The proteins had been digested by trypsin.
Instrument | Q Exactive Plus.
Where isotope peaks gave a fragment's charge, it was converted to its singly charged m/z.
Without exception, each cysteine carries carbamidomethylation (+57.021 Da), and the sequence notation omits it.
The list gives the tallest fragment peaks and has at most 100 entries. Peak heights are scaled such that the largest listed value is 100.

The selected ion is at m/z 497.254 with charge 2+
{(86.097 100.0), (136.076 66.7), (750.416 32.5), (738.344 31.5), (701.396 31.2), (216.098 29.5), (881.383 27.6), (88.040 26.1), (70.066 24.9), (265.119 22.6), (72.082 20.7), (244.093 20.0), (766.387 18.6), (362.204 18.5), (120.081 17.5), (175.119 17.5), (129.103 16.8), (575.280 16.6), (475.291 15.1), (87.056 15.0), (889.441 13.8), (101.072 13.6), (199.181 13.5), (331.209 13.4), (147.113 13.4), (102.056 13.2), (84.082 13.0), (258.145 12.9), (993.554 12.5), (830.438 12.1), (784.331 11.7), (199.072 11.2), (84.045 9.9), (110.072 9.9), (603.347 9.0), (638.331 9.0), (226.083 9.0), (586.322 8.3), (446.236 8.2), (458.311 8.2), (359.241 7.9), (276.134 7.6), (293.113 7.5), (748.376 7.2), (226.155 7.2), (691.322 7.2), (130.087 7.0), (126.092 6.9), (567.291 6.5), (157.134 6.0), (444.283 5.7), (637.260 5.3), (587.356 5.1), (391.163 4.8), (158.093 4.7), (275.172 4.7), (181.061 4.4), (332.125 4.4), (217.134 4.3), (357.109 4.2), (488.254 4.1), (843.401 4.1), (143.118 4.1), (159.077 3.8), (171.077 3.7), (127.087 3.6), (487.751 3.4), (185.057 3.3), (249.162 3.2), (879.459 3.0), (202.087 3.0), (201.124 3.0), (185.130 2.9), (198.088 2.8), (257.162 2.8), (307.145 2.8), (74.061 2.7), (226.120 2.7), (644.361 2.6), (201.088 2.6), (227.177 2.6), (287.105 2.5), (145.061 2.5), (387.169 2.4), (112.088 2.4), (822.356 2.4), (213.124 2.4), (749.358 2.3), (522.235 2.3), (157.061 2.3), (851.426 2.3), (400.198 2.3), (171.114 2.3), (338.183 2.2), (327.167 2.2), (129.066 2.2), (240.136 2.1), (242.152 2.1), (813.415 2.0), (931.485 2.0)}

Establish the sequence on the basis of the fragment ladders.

Precursor m/z 497.254 at 2+ works out to 992.493 Da neutral mass.

We read the y series from the C-terminus, starting from water plus a proton (19.018):
y1 147.113: +128.095 = K
y2 275.172: +128.059 = Q
y3 362.204: +87.032 = S
y4 475.291: +113.087 = L/I
y5 603.347: +128.056 = Q
y6 750.416: +147.069 = F
y7 879.459: +129.043 = E
From: last y ion; to: whole peptide (MH+); difference: 114.04 = N

Series: b; read from: N-terminus; start: a proton (1.007):
b2 244.093: +243.086 = a gap consistent with D + Q, or E + N, or G + W
b3 391.163: +147.070 = F

The match is NEFQLSQK (calculated mass 992.493 Da). These steps cannot tell L from I.

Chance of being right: 99%
Matched peaks: imm. E-H2O (84.045), imm. K-NH3 (84.082), imm. L/I (86.097), a1 (87.056), imm. Q (101.072), imm. E (102.056), imm. F (120.081), y1-H2O (129.103), y1-NH3 (130.087), y1 (147.113), a2 (216.098), b2-H2O (226.083), b2 (244.093), y2-H2O (257.162), y2-NH3 (258.145), y2 (275.172), y3 (362.204), b3 (391.163), y4 (475.291), prec-H2O^2 (488.254), y5-NH3 (586.322), y5 (603.347), y6 (750.416), y7 (879.459)